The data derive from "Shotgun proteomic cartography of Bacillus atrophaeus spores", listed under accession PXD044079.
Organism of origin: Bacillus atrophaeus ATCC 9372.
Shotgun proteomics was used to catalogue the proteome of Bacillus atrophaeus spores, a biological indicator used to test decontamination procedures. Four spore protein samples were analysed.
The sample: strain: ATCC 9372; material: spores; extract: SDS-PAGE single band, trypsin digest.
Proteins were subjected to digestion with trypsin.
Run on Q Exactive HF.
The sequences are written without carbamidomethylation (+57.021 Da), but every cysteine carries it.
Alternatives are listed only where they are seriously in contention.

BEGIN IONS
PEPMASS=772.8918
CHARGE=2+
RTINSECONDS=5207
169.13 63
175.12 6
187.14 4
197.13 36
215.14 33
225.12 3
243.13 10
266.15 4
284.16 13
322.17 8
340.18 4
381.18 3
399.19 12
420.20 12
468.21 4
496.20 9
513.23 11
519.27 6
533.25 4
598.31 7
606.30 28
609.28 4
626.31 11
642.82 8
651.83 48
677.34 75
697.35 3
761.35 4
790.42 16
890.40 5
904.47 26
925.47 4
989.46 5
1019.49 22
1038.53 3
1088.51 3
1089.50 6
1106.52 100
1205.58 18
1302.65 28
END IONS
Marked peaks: 1106.52 -> y10; 677.34 -> y6; 169.13 -> internal-PV-CO; 651.83 -> y12²⁺; 197.13 -> internal-PV; 215.14 -> a2; 1302.65 -> y12; 606.30 -> y5; 904.47 -> y8; 1019.49 -> y9; 1205.58 -> y11; 790.42 -> y7; 284.16 -> internal-PVS; 399.19 -> internal-PVSD; 420.20 -> y3; 626.31 -> internal-PVSDNI; 513.23 -> internal-PVSDN; 243.13 -> b2; 642.82 -> y12-H2O²⁺; 322.17 -> b3-H2O; 519.27 -> y4; 1089.50 -> y10-NH3; 175.12 -> y1; 340.18 -> b3; 266.15 -> internal-PVS-H2O; 225.12 -> b2-H2O; 1088.51 -> y10-H2O
Possible peptides:
  ELPVSDNIASVNMR, firm, 99%
Matched intensity: 91%
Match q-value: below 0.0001
Protein: Oxalate decarboxylase (BATR1942_14555, A0ABN3ZFJ5)
Position in protein: 72-85
Protein's organism: Bacillus atrophaeus
Measured neutral mass: 1543.769 Da
Order not shown by the fragments: E1-L2, N12-M13
Likely interfering peptide: TIASALVEVEPGGM[+15.9949]R/2 at m/z 773.40, with 533.25 -> y5; 761.35 -> y7; 890.40 -> y8; 989.46 -> y9